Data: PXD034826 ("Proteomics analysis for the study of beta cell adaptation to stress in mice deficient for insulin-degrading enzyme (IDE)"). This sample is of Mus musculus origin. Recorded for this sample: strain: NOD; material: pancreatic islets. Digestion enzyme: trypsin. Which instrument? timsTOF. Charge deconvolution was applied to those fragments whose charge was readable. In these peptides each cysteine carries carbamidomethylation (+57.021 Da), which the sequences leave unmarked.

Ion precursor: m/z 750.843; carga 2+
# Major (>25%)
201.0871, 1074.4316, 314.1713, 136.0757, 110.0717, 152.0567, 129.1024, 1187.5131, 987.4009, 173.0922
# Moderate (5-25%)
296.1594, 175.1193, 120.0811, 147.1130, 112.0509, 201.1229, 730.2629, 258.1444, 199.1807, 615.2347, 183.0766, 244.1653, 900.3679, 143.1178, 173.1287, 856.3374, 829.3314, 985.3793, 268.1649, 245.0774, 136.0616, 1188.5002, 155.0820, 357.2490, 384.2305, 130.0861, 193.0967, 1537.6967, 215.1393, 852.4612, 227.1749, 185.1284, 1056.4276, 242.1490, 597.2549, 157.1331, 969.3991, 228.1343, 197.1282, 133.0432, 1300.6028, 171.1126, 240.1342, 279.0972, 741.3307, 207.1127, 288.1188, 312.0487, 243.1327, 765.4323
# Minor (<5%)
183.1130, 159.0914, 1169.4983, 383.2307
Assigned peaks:
ion	m/z
immonium H	110.0717
internal AV-CO	143.1178
internal AL-CO	157.1331
internal AV	171.1126
a2	173.0922
internal LS-CO	173.1287
b2-H2O	183.0766
internal LS-H2O	183.1130
internal AL	185.1284
internal LL-CO	199.1807
b2	201.0871
internal LS	201.1229
internal LL	227.1749
internal SAV-H2O	240.1342
internal DE	245.0774
internal SAV	258.1444
b3-H2O	296.1594
b3	314.1713
y6	615.2347
y7	730.2629
y8	829.3314
y9	900.3679
y10	987.4009
y11-H2O	1056.4276
y11	1074.4316
y12-H2O	1169.4983
y12	1187.5131
y13	1300.6028
Suggested sequence: EALLSSAVDHGSDEA
Confidence: 0.99
Alternatives: none in contention
Source protein: T-complex protein 1 subunit beta (Cct2, P80314)
Protein's organism: Mus musculus
Precursor neutral mass: 1499.671 Da
Residues the ladder does not order: E1-A2, H10-A15